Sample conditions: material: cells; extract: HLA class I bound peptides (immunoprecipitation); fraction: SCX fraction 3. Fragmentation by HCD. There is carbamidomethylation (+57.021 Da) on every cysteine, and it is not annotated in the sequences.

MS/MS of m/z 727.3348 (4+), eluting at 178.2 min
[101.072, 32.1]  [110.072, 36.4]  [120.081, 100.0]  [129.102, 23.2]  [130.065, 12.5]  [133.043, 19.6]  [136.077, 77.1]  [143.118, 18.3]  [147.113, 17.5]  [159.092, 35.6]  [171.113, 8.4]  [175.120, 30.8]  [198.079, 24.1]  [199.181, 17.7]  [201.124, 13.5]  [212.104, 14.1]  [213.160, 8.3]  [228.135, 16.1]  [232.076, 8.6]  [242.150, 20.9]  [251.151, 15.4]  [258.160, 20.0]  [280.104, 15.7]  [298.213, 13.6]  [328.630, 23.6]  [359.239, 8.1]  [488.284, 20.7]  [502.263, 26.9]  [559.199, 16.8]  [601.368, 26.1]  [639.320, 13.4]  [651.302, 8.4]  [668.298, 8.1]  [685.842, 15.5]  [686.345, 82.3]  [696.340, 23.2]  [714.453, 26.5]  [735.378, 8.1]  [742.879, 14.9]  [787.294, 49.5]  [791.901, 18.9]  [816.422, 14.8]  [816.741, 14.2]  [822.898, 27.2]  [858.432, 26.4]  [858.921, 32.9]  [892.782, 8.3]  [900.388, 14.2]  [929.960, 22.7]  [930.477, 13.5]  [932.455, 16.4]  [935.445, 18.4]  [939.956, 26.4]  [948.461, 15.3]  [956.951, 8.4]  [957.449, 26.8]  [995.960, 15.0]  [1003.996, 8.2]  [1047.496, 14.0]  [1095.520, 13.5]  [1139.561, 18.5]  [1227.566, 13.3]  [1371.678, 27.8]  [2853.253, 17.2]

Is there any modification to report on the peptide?
The answer is yes: oxidation on M1.

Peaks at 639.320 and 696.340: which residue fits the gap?
Spacing 57.020 -> glycine (G), residue mass 57.021.

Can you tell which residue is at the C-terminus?
Arginine, symbol R.

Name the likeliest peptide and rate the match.
- M(ox)CGPPPMIQYACLPNLDHVGHPTER	90%
- MCGPPPM(ox)IQYACLPNLDHVGHPTER	5%

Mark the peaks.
{"175.120": "y1", "502.263": "y4", "639.320": "y5", "696.340": "y6", "932.455": "y8", "1047.496": "y9", "1371.678": "y12", "686.345": "y12^2", "742.879": "y13^2", "822.898": "y14^2", "858.432": "y15^2", "939.956": "y16^2", "1003.996": "y17^2", "559.199": "b5", "787.294": "b7", "900.388": "b8", "101.072": "immonium Q", "110.072": "immonium H", "133.043": "immonium C(cam)", "136.077": "immonium Y"}

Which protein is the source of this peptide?
NADH-cytochrome b5 reductase 3 (CYB5R3, P00387), residues 273 to 297.

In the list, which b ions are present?
b5, b7 and b8.

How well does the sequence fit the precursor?
Using the theoretical m/z of 727.3356, one obtains an error of -1.1 ppm.

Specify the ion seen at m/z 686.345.
The ion y12^2 accounts for m/z 686.345: the last 12 residues (PNLDHVGHPTER), charge 2+.